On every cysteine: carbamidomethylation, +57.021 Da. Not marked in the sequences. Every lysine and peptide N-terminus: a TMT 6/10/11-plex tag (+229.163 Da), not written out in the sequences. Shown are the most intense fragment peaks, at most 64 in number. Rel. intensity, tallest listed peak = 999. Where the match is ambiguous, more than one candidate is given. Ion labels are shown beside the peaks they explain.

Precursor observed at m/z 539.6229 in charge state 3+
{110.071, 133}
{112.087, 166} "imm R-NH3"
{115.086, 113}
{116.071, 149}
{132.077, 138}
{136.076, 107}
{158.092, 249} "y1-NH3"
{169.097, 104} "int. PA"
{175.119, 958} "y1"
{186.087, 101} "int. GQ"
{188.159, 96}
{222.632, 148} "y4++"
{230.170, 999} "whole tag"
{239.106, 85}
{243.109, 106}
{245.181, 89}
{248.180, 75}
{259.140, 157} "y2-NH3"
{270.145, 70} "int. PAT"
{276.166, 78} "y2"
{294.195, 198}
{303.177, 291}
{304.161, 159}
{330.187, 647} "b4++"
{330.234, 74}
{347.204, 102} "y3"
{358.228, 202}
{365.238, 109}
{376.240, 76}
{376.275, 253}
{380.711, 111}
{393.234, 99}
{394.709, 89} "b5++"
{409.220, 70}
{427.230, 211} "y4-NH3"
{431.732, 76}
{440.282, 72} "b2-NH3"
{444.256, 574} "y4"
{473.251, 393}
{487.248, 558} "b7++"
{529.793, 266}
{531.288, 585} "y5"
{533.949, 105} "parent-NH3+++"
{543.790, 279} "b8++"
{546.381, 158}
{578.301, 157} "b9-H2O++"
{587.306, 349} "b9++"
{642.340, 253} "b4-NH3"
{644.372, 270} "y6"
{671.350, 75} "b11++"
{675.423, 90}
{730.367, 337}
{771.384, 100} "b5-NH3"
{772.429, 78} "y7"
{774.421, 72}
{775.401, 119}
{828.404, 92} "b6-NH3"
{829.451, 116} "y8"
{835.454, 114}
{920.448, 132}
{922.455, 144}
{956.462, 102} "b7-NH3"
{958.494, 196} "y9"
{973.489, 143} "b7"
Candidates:
1. ARSDEGQLSPATR, 0.99
Formula: C63[13C]4H114N21[15N]O24 | Calculated monoisotopic mass: 1615.8481 Da | Backbone bonds with an ion: 9 of 12 | Protein's organism: Homo sapiens | Order not shown by the fragments: A1-D4

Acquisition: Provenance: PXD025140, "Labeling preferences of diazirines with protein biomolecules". The sample originates from Homo sapiens. Conditions of this sample: strain: SK-N-SH; material: cells; extract: streptavidin enrichment of probe-labelled proteins, tryptic peptides; fraction: fraction 1. Peptides were generated by digestion with trypsin. For these measurements the instrument was Orbitrap Fusion and fragmentation was done by HCD.